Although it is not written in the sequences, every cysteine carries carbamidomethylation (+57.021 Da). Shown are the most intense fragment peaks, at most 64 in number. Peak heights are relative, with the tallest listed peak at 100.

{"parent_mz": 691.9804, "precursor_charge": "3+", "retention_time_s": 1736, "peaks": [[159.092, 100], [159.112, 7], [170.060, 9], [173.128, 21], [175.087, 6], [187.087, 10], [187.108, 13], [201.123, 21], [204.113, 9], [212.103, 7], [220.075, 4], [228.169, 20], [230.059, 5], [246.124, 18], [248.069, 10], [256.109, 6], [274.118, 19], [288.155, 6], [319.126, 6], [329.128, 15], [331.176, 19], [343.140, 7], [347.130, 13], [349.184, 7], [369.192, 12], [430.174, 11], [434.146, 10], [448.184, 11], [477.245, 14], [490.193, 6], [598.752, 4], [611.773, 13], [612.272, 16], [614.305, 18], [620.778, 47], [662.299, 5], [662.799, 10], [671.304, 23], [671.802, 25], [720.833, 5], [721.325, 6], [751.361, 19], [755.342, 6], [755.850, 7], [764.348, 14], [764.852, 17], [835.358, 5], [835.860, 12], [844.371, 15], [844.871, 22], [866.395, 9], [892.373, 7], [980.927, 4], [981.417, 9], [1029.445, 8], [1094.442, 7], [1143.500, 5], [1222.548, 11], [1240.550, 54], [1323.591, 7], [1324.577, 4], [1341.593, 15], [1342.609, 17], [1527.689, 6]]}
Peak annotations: y(2) (349.184) | y(4) (477.245) | y(5) (614.305) | y(6) (751.361) | y(7) (866.395) | y(8) (1029.445) | y(9) (1143.500) | y(10) (1240.550) | y(10)++ (620.778) | y(11) (1341.593) | y(11)++ (671.304) | y(12)++ (720.833) | y(13) (1527.689) | y(13)++ (764.348) | y(14)++ (844.371) | y(16)++ (980.927) | b(2) (201.123) | b(11) (1323.591) | y(2)-H2O (331.176) | y(10)-H2O (1222.548) | y(10)-H2O++ (611.773) | y(10)-NH3++ (612.272) | y(11)-NH3 (1324.577) | y(11)-H2O++ (662.299) | y(11)-NH3++ (662.799) | y(13)-H2O++ (755.342) | y(13)-NH3++ (755.850) | y(14)-H2O++ (835.358) | y(14)-NH3++ (835.860) | b(3)-H2O (369.192) | a(2) (173.128) | internal-SV-CO (159.112) | internal-SV (187.108) | internal-PN (212.103) | internal-CS-CO (220.075) | internal-CS-H2O (230.059) | internal-SW-CO (246.124) | internal-CS (248.069) | internal-SW-H2O (256.109) | internal-SW (274.118) | internal-SVT (288.155) | internal-CSVT (448.184) | internal-PNYD (490.193) | immonium W (159.092) | y(11)++ M+1 (671.802) | y(13)++ M+1 (764.852) | y(14)++ M+1 (844.871)
Sequence: ISWCSVTPNYDHHGAW[+15.9949]K
Confidence in the match: leaning
Observed mass: 2072.919 Da

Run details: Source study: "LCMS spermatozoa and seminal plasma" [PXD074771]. Source species: Equus caballus. Sample conditions: material: spermatozoa (semen pellet). Protease: trypsin. Acquisition details: instrument Q Exactive HF, fragmentation HCD.